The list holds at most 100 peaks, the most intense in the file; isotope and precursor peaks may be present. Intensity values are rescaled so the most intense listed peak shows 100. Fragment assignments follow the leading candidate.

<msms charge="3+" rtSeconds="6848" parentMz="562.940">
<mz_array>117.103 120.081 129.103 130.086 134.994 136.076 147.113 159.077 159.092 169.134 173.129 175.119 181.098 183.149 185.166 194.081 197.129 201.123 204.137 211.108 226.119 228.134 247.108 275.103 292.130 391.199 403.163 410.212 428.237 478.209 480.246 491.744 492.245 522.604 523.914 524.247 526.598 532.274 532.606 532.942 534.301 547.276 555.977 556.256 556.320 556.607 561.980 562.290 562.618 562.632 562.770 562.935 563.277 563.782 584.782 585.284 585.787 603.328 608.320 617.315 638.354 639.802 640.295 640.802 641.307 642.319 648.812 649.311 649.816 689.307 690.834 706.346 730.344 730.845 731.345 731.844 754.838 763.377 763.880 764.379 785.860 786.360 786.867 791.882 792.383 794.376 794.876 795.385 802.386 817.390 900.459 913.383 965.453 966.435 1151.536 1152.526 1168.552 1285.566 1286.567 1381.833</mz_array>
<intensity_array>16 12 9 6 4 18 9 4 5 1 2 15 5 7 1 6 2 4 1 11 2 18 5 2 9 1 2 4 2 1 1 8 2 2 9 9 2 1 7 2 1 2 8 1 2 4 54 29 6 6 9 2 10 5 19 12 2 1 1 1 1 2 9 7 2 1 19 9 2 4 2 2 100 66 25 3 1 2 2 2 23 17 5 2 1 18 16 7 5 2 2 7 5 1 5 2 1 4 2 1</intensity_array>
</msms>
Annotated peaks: 136.076 [imm Y]; 159.092 [imm W]; 175.119 [y1]; 211.108 [b2-17]; 228.134 [b2]; 292.130 [internal-QY]; 391.199 [b3]; 410.212 [y6^2]; 428.237 [y3-18]; 478.209 [internal-YQW]; 491.744 [y7^2]; 492.245 [y7^2 isotope]; 584.782 [y8^2]; 585.284 [y8^2 isotope]; 585.787 [y8^2 2nd isotope]; 639.802 [y9-18^2]; 640.295 [y9-17^2]; 640.802 [y9-17^2 isotope]; 641.307 [y9-17^2 2nd isotope]; 648.812 [y9^2]; 649.311 [y9^2 isotope]; 649.816 [y9^2 2nd isotope]; 689.307 [y5-17]; 730.344 [y10^2]; 730.845 [y10^2 isotope]; 731.345 [y10^2 2nd isotope]; 731.844 [y10^2 3rd isotope]; 785.860 [y11-17^2]; 786.360 [y11-17^2 isotope]; 786.867 [y11-17^2 2nd isotope]; 794.376 [y11^2]; 794.876 [y11^2 isotope]; 802.386 [y6-17]; 965.453 [y7-17]; 1151.536 [y8-17]; 1168.552 [y8]
Peptide call: VQYQWYLMERDR
Posterior probability: 0.99
Modified residues: none; Formula: C76H111N21O21S; Monoisotopic mass: 1685.7984 Da; Matched intensity: 59%; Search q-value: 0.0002; Measured neutral mass: 1685.798 Da

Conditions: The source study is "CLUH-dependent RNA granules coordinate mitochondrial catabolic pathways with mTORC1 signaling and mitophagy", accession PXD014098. Sample origin: Mus musculus. The sample: material: primary hepatocytes; genotype: liver-specific Cluh knockout. The peptides result from digestion with trypsin. MS2 spectra: HCD, acquired on Q Exactive.